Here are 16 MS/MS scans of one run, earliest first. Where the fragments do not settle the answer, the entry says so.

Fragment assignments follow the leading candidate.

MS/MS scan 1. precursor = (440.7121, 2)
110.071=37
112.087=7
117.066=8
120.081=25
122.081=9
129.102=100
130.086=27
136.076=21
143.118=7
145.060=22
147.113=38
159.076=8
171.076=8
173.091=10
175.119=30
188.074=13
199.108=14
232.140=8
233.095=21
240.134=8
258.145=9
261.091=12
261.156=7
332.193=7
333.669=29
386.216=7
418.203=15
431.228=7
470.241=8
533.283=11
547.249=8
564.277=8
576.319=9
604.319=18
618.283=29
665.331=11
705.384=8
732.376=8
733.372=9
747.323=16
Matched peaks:
ion	m/z
y1	147.11
y3	261.16
y4	332.19
y6	564.28
y7	665.33
b2	145.06
y1-H2O	129.10
y1-NH3	130.09
y6-NH3	547.25
a2	117.07
Assignment: SGATTMAGGK, probability 0.99
Mods: none | Observed mass: 879.410 Da

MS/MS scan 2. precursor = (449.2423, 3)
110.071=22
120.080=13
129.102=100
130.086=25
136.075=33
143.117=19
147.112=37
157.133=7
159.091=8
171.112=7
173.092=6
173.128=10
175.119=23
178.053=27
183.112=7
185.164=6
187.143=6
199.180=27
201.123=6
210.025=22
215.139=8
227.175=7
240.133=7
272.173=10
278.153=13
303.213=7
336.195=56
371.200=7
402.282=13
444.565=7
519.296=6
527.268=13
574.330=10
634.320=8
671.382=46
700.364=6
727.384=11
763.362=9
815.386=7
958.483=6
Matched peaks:
ion	m/z
y1	175.12
y2	303.21
y3	402.28
b3	371.20
b6	700.36
b7	815.39
y8-NH3	958.48
b2-NH3++	120.08
Assignment: VRDLTDDEVKR, probability 0.90
Mods: none | Observed mass: 1344.705 Da

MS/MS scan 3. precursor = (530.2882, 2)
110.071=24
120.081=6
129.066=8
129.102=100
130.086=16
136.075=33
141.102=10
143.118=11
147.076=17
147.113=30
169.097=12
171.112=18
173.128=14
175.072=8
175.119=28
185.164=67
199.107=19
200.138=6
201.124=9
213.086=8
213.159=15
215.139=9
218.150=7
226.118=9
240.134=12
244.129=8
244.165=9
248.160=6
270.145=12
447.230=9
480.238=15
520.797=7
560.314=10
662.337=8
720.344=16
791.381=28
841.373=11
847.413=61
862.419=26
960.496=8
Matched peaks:
ion	m/z
y1	147.11
y2	248.16
y6	662.34
y8	847.41
y9	960.50
b2	213.16
y1-H2O	129.10
y1-NH3	130.09
a2	185.16
Assignment: VIGQDEAVTK, probability 0.99
Mods: none | Observed mass: 1058.562 Da

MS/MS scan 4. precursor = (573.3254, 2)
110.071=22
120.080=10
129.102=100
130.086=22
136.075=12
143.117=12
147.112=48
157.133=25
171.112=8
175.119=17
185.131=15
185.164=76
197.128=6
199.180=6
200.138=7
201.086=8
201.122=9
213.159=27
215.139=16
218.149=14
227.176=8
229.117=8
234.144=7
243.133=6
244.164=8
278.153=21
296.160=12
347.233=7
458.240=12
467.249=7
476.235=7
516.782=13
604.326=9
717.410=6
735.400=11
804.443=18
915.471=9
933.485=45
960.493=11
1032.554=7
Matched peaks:
ion	m/z
y1	147.11
y2	218.15
y4	476.24
y5	604.33
y6	717.41
y7	804.44
y8	933.49
y8++	467.25
y9	1032.55
y9++	516.78
b2	213.16
y1-H2O	129.10
y1-NH3	130.09
y2-H2O	200.14
y2-NH3	201.12
y8-H2O	915.47
y8-H2O++	458.24
a2	185.16
int(EA)	201.09
int(VE)	229.12
Assignment: LVESLKEEAK, probability 0.99
Mods: none | Observed mass: 1144.636 Da

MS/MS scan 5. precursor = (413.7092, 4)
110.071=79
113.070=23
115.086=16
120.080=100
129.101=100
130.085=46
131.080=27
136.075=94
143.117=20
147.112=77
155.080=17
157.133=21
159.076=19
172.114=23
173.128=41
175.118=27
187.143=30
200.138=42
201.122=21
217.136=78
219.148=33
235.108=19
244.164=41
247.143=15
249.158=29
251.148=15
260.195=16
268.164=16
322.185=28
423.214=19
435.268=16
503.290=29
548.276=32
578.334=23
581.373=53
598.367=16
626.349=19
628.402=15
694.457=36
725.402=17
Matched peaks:
ion	m/z
y1	147.11
b2	159.08
y1-H2O	129.10
y1-NH3	130.09
a2	131.08
imm(H)	110.07
imm(F)	120.08
Assignment: GTNIHVGAENVHFEK, probability 0.60
Observed mass: 1650.808 Da

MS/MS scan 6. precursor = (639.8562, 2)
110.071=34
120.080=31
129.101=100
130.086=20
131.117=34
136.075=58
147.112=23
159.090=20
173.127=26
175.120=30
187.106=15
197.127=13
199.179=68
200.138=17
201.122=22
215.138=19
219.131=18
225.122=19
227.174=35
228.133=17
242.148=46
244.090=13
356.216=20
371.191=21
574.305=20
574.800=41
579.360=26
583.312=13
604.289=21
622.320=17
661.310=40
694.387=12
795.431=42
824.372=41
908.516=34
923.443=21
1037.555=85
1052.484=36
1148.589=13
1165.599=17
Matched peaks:
ion	m/z
y1	175.12
y4	579.36
y5	694.39
y6	795.43
y7	908.52
y8	1037.56
y9++	583.31
b2	242.15
b3	371.19
y9-NH3	1148.59
y9-H2O++	574.31
y9-NH3++	574.80
b2-NH3	225.12
imm(Y)	136.08
Assignment: IQELTDKIYR, probability 0.99
Mods: none | Observed mass: 1277.698 Da

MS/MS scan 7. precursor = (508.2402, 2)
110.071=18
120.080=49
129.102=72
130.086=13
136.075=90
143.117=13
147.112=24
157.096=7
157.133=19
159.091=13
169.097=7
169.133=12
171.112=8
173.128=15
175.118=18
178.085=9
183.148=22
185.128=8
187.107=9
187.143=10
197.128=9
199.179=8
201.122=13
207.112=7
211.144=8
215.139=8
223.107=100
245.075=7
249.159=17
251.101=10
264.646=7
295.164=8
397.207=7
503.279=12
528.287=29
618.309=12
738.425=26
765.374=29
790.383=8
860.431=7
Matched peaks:
ion	m/z
y1	147.11
y4	503.28
y5	618.31
y6	765.37
b2	251.10
y1-H2O	129.10
y1-NH3	130.09
a2	223.11
int(DE)	245.08
imm(F)	120.08
imm(Y)	136.08
Assignment: SYFDENLK, probability 0.95
Mods: none | Observed mass: 1014.466 Da

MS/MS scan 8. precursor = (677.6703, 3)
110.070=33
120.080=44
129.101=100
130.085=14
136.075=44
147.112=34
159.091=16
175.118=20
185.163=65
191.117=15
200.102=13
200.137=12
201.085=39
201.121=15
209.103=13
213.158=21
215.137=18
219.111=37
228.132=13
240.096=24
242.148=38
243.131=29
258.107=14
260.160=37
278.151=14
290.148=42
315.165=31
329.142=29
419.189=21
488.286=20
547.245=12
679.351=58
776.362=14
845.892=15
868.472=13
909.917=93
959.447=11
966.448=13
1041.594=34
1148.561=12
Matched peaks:
ion	m/z
y1	175.12
y7	776.36
y16++	845.89
y18++	909.92
y19++	959.45
b2	213.16
a2	185.16
int(GAA)	200.10
int(VGA)	228.13
Assignment: LVGAAAERGDSLDAC[Carbamidomethyl]AELGR, probability 0.90
Mods: carbamidomethylation on C15 | Observed mass: 2029.989 Da
Likely co-fragmented peptide: KADPIITEPIMK/2 at m/z 678.38, with y1 147.11, b2 200.14, y2 278.15, b3 315.17, y4 488.29, b8 868.47, y9 1041.59

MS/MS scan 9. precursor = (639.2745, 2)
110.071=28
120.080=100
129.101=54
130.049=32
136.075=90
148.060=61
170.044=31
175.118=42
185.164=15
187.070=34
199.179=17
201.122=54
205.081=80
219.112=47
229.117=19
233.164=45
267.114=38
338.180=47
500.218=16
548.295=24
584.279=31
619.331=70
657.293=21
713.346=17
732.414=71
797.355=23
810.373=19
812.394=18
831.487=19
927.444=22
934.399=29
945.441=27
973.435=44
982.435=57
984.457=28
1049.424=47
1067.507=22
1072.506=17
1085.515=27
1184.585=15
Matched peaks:
ion	m/z
y1	175.12
y2	338.18
y5	657.29
y8	934.40
y9	1049.42
b2	229.12
a2	201.12
imm(F)	120.08
imm(Y)	136.08
Assignment: VEDGGYGFDYR, probability 0.99
Mods: none | Observed mass: 1276.534 Da
Likely co-fragmented peptide: VNDREVVDGTVIAMNKR/3 at m/z 639.34, with y4 548.30, y5 619.33, y6 732.41, y7 831.49, b8 927.44, b10 1085.52, b11 1184.59

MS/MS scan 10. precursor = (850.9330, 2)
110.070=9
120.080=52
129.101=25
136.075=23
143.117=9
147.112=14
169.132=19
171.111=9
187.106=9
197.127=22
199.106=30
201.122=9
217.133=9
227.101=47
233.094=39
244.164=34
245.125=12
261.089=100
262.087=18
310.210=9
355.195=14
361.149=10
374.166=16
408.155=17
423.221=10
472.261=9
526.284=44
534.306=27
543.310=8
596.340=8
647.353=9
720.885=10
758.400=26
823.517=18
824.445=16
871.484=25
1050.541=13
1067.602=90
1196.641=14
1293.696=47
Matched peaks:
ion	m/z
y1	147.11
y2	244.16
y5	543.31
y7	758.40
y8	871.48
y10	1067.60
y10++	534.31
y11	1196.64
y12	1293.70
y12++	647.35
y13++	720.89
b2	261.09
b3	408.16
y1-H2O	129.10
y3-H2O	355.20
y5-NH3	526.28
a2	233.09
int(AV-CO)	143.12
int(PV-CO)	169.13
int(AV)	171.11
int(PV)	197.13
int(PE-CO)	199.11
int(IS)	201.12
int(FP-CO)	217.13
int(PE)	227.10
int(FP)	245.13
int(PVI)	310.21
int(EFP)	374.17
int(PEPV)	423.22
int(PVISQA)	596.34
imm(F)	120.08
Assignment: MEFPEPVISQAVEPK, probability 0.99
Mods: none | Observed mass: 1699.851 Da

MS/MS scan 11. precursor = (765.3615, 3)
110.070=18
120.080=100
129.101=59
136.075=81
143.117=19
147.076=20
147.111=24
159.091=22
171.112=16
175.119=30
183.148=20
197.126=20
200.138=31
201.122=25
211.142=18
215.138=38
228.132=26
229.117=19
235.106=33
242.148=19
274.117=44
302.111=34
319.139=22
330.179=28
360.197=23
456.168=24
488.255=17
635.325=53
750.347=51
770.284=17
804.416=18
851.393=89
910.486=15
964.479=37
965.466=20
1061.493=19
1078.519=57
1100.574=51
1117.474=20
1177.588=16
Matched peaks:
ion	m/z
y1	175.12
y3	360.20
y4	488.26
y5	635.33
y6	750.35
y7	851.39
y8	964.48
y9	1078.52
y10	1177.59
b2	235.11
b10	1117.47
y9-NH3	1061.49
b3-H2O	330.18
int(LP-CO)	183.15
int(LT-H2O)	197.13
int(QV-CO)	200.14
int(SL)	201.12
int(LP)	211.14
int(LT)	215.14
int(QV)	228.13
int(PDQD)	456.17
imm(F)	120.08
Assignment: FSLPDQDGEQVNLTDFQGQR, probability 0.99
Mods: none | Observed mass: 2293.063 Da

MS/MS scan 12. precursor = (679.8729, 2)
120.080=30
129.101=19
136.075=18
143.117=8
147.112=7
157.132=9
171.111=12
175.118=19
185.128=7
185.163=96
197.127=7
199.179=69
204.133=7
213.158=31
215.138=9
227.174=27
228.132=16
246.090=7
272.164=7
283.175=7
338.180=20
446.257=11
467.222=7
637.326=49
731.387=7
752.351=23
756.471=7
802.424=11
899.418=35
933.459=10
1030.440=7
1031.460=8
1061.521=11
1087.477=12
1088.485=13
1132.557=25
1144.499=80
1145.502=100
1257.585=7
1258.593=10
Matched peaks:
ion	m/z
y1	147.11
y2	204.13
y4	446.26
y7	731.39
y8	802.42
y9	933.46
y11	1061.52
y12	1132.56
b2	227.17
y1-H2O	129.10
a2	199.18
Assignment: LIAGAMADAVLEGK, probability 0.99
Mods: none | Observed mass: 1357.731 Da

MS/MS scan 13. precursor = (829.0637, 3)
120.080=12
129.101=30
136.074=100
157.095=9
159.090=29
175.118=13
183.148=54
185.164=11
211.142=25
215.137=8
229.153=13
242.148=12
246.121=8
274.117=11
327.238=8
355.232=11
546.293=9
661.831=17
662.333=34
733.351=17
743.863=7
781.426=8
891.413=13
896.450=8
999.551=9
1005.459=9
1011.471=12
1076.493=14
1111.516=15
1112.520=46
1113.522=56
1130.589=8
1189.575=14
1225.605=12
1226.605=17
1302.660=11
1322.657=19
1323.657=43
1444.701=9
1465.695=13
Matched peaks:
ion	m/z
y1	175.12
y13	1465.70
y13++	733.35
b2	157.10
a2	129.10
imm(F)	120.08
imm(Y)	136.07
imm(W)	159.09
Assignment: GVEPIYETMPGWSESTFGVKDR, probability 0.60
Observed mass: 2484.169 Da

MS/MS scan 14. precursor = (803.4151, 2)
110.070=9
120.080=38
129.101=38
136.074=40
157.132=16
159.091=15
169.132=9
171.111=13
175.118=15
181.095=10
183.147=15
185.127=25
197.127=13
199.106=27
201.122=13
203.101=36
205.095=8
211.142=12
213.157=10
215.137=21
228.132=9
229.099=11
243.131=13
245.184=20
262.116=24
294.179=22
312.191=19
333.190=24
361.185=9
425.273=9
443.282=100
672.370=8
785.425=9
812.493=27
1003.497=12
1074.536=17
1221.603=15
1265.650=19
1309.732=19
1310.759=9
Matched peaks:
ion	m/z
y1	175.12
y9	1003.50
y10	1074.54
y11	1221.60
b2	185.13
a2	157.13
imm(F)	120.08
Assignment: LAAEFADELDSLGVR, probability 0.90
Mods: none | Observed mass: 1604.816 Da

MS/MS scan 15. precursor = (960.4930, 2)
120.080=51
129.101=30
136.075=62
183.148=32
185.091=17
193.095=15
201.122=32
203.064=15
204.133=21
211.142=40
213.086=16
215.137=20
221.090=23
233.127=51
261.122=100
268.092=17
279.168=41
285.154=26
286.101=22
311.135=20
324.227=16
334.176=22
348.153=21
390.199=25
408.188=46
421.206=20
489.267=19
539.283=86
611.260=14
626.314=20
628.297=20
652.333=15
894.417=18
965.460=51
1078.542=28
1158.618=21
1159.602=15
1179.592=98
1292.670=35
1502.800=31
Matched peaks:
ion	m/z
y2	204.13
y4	390.20
y5	489.27
y6	652.33
y8	894.42
y9	965.46
y10	1078.54
y11	1179.59
y12	1292.67
y14	1502.80
b2	203.06
b6	628.30
y1-H2O	129.10
b3-H2O	286.10
b6-NH3	611.26
int(PLI)	324.23
int(YVA)	334.18
imm(Y)	136.08
Assignment: DSTNPLITIANQYVADGK, probability 0.99
Mods: none | Observed mass: 1918.971 Da

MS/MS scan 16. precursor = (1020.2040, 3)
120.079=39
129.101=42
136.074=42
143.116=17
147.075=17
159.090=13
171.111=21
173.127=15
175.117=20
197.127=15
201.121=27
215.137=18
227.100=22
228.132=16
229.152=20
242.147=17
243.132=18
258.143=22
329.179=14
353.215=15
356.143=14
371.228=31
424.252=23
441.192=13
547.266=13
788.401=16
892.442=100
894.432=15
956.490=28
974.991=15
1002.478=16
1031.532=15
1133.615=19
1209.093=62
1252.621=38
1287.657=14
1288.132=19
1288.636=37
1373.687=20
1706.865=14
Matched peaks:
ion	m/z
y1	175.12
y7	892.44
y9	1133.62
y15	1706.87
y17++	974.99
y18++	1031.53
y21++	1209.09
y22++	1252.62
y23++	1288.13
b2	201.12
b4	371.23
y14-NH3++	788.40
b4-H2O	353.22
a2	173.13
int(IG-CO)	143.12
int(IG)	171.11
int(TI-H2O)	197.13
int(TI)	215.14
int(PE)	227.10
int(IN)	228.13
int(GLA)	242.15
int(EI)	243.13
int(SIG)	258.14
int(TIN)	329.18
int(PEE)	356.14
imm(Y)	136.07
y23++ M+1	1288.64
Assignment: ISIGLASPEEILENSSGEVLKPETINYR, probability 0.90
Mods: none | Observed mass: 3057.590 Da

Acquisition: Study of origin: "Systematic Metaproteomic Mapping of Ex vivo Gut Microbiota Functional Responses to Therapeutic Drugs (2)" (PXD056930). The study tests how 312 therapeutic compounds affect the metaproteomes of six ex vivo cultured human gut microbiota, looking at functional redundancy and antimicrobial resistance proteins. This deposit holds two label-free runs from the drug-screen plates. Sample details: organism: human gut metagenome; material: feces (ex vivo cultured gut microbiota). The proteins were cleaved with trypsin. Acquired on Orbitrap Exploris 480 with HCD.